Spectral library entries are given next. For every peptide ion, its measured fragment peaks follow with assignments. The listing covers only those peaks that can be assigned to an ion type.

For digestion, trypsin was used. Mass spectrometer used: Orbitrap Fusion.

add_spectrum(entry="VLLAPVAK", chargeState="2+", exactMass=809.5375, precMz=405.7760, mz=[185.165, 414.271, 598.392, 213.160, 485.308, 218.150, 268.165, 711.475, 197.128, 169.133, 129.102, 199.180, 381.250, 282.181, 339.203, 147.113, 200.139, 227.175, 130.086, 396.260, 157.133, 317.218, 185.127, 326.244, 207.639, 169.097, 201.124, 141.101], rel_int=[100, 80, 73, 36, 30, 22, 18, 16, 10, 9, 7, 7, 7, 7, 6, 5, 5, 4, 4, 4, 3, 3, 3, 2, 2, 2, 1, 1], ann=["a2", "y4", "y6", "b2", "y5", "y2", "int(APV)", "y7", "int(PV)", "int(PV-CO)", "y1-H2O", "int(LL-CO)", "int(LAPV)", "int(LAP)", "int(APVA)", "y1", "y2-H2O", "int(LL)", "y1-NH3", "y4-H2O", "int(LA-CO)", "y3", "int(LA)", "b3", "y4²⁺", "int(AP)", "y2-NH3", "int(AP-CO)"])
Posterior probability: 0.99